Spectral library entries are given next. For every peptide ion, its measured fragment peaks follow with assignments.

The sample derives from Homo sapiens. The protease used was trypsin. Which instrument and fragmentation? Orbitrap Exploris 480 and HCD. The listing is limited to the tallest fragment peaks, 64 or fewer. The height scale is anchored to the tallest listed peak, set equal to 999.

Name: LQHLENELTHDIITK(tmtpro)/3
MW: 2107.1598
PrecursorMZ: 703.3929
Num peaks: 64
110.071 999 immonium H
120.081 39
136.075 29
175.119 57
208.096 34
221.103 40 int. TH-H2O
223.155 118 int. HL-CO
225.123 60 b2-NH3
230.170 83
233.180 66
239.114 43 int. TH
242.150 80 b2
249.098 64
251.150 137 int. HL
253.093 157 int. HD
294.119 37
305.214 85 cleaved tag
323.224 94
344.171 28
354.140 96 int. THD
361.198 72 b3-H2O
362.181 73 b3-NH3
366.177 46 int. HDI
379.208 258 b3
388.288 41
451.319 313 y1
467.224 46 int. LTHD
486.219 28 int. LENE
492.292 44 b4
515.813 40 y6²⁺
536.245 34
545.250 284
552.367 536 y2
587.795 28
600.275 35
600.771 64
601.793 30
621.333 42 b5
623.277 37
648.303 41
665.451 394 y3
665.821 136 b11²⁺
675.435 31
682.383 29
710.308 41
735.378 30 b6
736.360 65
778.534 213 y4
808.942 43 y11²⁺
819.398 60
821.342 38
837.410 54
839.351 88
864.417 83 b7
865.484 63 y12²⁺
893.561 220 y5
934.014 46 y13²⁺
952.435 111
1030.619 72 y6
1060.542 35 b9-H2O
1065.521 38
1078.553 32 b9
1089.491 101
1131.670 53 y7
Est. probability: 0.99

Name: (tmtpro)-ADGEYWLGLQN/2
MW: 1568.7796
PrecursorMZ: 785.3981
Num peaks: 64
110.071 104
120.081 426
136.075 300 immonium Y
143.118 293 int. LG-CO
155.081 61
159.091 807 immonium W
159.097 47
171.112 127 int. LG
175.119 92
183.149 61
187.086 43
199.071 71
199.107 38
201.123 40
225.123 38
226.082 113
227.066 178
230.170 145
232.177 42
233.180 43
242.150 101 int. LQ
243.108 401 y2-H2O
244.092 284 y2-NH3
261.119 135 y2
272.175 35 int. WL-CO
277.223 38
299.171 71 int. GLQ
300.171 36 int. WL
305.214 200 cleaved tag
323.225 236
348.256 41 a1
350.150 43 int. YW
376.251 243 b1
388.287 90
404.282 67
414.198 77 y4-NH3
418.298 61
440.282 49
451.318 145
491.278 336 b2
499.750 36
508.340 46
548.299 72 b3
649.347 59 a4
677.341 381 b4
677.386 42
682.904 70
730.440 45
790.430 36
812.410 215 a5
822.396 62 b5-H2O
840.404 999 b5
897.425 42
897.498 50
915.557 35
998.488 211 a6
1008.476 39 b6-H2O
1010.508 53
1026.482 343 b6
1100.078 35
1111.574 69 a7
1139.568 107 b7
1196.591 231 b8
1281.680 39
Est. probability: 0.99

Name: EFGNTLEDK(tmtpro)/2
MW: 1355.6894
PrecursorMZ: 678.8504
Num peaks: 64
110.071 30
120.081 217 immonium F
169.133 43
171.076 41
172.071 135 int. GN
175.119 130
187.144 100 int. TL-CO
188.103 30 int. NT-CO
197.128 35 int. TL-H2O
198.087 45 int. NT-H2O
199.071 36
212.103 43
215.139 63 int. TL
216.097 102 int. NT
227.114 30
230.170 62
231.112 264
233.180 109
238.082 42
243.133 38 int. LE
249.123 353 a2
255.108 141 int. GNT-H2O
256.092 50
259.107 268 b2-H2O
273.119 158 int. GNT
277.118 62 b2
284.160 36
287.138 32
288.134 29
305.214 158 cleaved tag
317.185 34
319.139 54 int. FGN
323.225 60
341.181 70
376.251 36
385.150 142
388.287 87
402.178 50
403.160 42
430.171 40 b4-H2O
451.319 447 y1
468.186 43
486.197 34
513.208 196
514.189 43
531.218 172 b5-H2O
566.346 660 y2
581.269 29
599.281 91
629.339 146
635.318 41
694.386 28
695.388 999 y3
705.373 36
728.356 100
790.460 29 y4-H2O
808.472 475 y4
829.935 47
891.507 36 y5-H2O
909.520 153 y5
937.490 37
939.998 34
1038.563 28
1080.584 53 y7
Est. probability: 0.99

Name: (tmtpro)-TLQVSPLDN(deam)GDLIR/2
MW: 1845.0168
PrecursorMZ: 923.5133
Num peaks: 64
110.071 284
120.080 426
136.075 312
138.055 261
158.092 80 y1-NH3
159.091 146
169.133 86
171.076 73
175.119 589 y1
183.149 92
197.128 99
204.086 81
230.170 469
232.176 128
233.180 241
288.202 117 y2
301.209 86
305.214 426 cleaved tag
323.224 577
376.251 121
388.287 136
390.303 87
392.247 69
401.286 327 y3
404.282 75
406.261 319 b1
418.298 200
440.282 68
451.319 450
463.228 78
463.731 79
508.341 93
519.344 165 b2
538.350 84
573.334 999 y5
604.362 75
609.388 197
626.347 162
642.353 110
647.404 368 b3
670.351 111 y6-H2O
688.361 718 y6
694.404 109
696.417 107
718.478 89 a4
746.471 227 b4
833.431 221
833.504 204 b5
946.518 78
1013.524 92 y9
1014.524 113 y9 iso1
1060.560 146
1100.558 136 y10
1101.559 139 y10 iso1
1159.625 114
1200.628 80
1273.694 68 b9
1274.697 75 b9 iso1
1441.771 110
1685.892 192
1686.890 218
1689.901 142
1690.902 161
1691.901 203
Est. probability: 0.99

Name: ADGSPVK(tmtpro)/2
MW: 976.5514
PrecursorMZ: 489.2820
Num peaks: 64
110.071 76
115.086 50
116.070 26
117.066 43 int. GS-CO
141.066 78
145.060 76 int. GS
155.081 38
157.097 37 int. SP-CO
158.092 38
159.076 107 a2
169.133 381 int. PV-CO
171.076 62
173.055 30 int. DG
175.119 157
183.149 50
185.092 31 int. SP
187.071 295 b2
197.128 108 int. PV
199.071 24
214.100 47
224.102 26
229.082 38
230.170 59
232.092 25
232.176 22
233.180 40
242.077 65 int. DGS-H2O
244.092 167 b3
260.088 39 int. DGS
267.108 45
270.071 24
285.119 76
286.103 64
288.202 52
295.103 40
303.129 33 a4
305.214 79 cleaved tag
313.113 89 b4-H2O
323.225 44
324.224 339
331.124 35 b4
362.235 32
376.251 107
387.245 23 y5-H2O²⁺
388.288 55
400.984 23
418.994 32
451.319 999 y1
461.303 22
539.293 25
550.387 499 y2
560.371 29
596.313 76
597.316 78
647.440 669 y3
652.901 35
710.400 36
724.373 23
816.437 28
817.437 102
820.449 39
822.459 63
864.475 28
955.419 30
Est. probability: 0.95